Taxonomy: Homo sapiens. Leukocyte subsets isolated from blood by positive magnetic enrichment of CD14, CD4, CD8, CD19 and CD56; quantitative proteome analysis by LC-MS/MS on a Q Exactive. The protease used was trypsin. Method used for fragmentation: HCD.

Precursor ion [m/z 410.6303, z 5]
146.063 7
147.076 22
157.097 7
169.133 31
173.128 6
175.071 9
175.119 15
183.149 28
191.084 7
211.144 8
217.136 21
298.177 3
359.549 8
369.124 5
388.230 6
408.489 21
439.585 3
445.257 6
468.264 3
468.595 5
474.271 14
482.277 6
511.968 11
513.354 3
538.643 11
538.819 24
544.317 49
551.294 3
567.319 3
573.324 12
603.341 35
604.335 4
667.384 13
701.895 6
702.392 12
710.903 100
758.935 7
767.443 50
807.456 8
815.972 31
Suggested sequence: IMSSPLSKELRQKYNVR
Match probability: 99%
Next best: none in contention
PTMs: none; Formula: C89H153N27O26S; Calculated monoisotopic mass: 2048.1201 Da; Mass error: -2.4 ppm; Share of listed intensity explained: 80%; Precursor neutral mass: 2048.115 Da
Fragment matches:
146.063 7 ?
147.076 22 internal-SS-CO
157.097 7 ?
169.133 31 ?
173.128 6 ?
175.071 9 internal-SS
175.119 15 y1+
183.149 28 internal-PL-CO
191.084 7 ?
211.144 8 internal-PL
217.136 21 a2+
298.177 3 internal-SPL
359.549 8 y8+++
369.124 5 ?
388.230 6 y3+
408.489 21 ?
439.585 3 ?
445.257 6 y10+++
468.264 3 ?
468.595 5 ?
474.271 14 y11+++
482.277 6 y7++
511.968 11 y12+++
513.354 3 ?
538.643 11 ?
538.819 24 y8++
544.317 49 y13+++
551.294 3 y4+
567.319 3 ?
573.324 12 y14+++
603.341 35 y9++
604.335 4 ?
667.384 13 y10++
701.895 6 y11-H2O++
702.392 12 y11-NH3++
710.903 100 y11++
758.935 7 y12-NH3++
767.443 50 y12++
807.456 8 ?
815.972 31 y13++